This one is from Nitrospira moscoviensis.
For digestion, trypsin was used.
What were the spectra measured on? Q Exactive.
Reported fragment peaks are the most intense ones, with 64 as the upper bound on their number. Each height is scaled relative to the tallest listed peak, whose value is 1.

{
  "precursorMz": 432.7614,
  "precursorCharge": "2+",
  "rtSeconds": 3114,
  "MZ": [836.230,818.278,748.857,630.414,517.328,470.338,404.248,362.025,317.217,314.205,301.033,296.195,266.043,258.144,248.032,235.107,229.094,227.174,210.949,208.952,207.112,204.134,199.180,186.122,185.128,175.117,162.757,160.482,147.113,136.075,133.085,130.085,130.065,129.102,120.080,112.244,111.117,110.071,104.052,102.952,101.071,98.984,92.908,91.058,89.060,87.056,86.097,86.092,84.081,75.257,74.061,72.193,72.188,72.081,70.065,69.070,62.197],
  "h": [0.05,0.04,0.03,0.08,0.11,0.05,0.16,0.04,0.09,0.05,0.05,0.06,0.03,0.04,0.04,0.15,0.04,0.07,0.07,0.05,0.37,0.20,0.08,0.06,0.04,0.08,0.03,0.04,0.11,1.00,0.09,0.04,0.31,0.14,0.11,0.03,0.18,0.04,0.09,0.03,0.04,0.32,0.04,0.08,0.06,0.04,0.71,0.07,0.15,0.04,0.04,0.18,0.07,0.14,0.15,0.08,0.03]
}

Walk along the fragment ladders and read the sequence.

At charge 2+, a precursor m/z of 432.7614 gives a neutral mass of 863.508 Da.

y series, read from the C-terminus, starting from water plus a proton (19.018):
y1 147.113: +128.095 = K
y2 204.134: +57.021 = G
y3 317.217: +113.083 = L/I
y4 404.248: +87.031 = S
y5 517.328: +113.080 = L/I
y6 630.414: +113.086 = L/I
Gap between the last y ion and the whole peptide (MH+): 234.10 = tentatively A + Y, or F + S, or H + P, order unknown

The steps fix {234.10}LLSLGK, where a mass stands for residues that they leave open. L stands for leucine or isoleucine, which have the same mass.

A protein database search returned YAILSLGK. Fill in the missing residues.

YA weighs 234.100, for the gap of 234.10.
Its calculated mass is 863.512 Da, and the precursor gives 863.508.

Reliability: firm
Identified fragments:
* 84.081 = immonium K-NH3
* 86.097 = immonium L/I
* 129.102 = y1-H2O
* 130.085 = y1-NH3
* 136.075 = immonium Y
* 147.113 = y1
* 185.128 = int. AI
* 186.122 = y2-H2O
* 199.180 = int. IL-CO
* 204.134 = y2
* 207.112 = a2
* 227.174 = int. IL
* 235.107 = b2
* 258.144 = int. SLG
* 296.195 = int. ILS-H2O
* 314.205 = int. ILS
* 317.217 = y3
* 404.248 = y4
* 517.328 = y5
* 630.414 = y6